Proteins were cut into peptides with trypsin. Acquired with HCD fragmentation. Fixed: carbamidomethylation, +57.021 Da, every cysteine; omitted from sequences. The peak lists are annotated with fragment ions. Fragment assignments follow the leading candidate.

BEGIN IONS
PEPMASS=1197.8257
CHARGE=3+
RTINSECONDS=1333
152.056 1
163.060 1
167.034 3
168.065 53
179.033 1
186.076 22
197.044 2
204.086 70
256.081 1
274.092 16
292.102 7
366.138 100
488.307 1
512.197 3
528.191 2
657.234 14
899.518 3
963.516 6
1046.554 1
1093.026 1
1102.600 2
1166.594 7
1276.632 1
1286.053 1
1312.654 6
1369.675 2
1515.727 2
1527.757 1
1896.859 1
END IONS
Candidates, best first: unassigned
Neutral mass: 3590.455 Da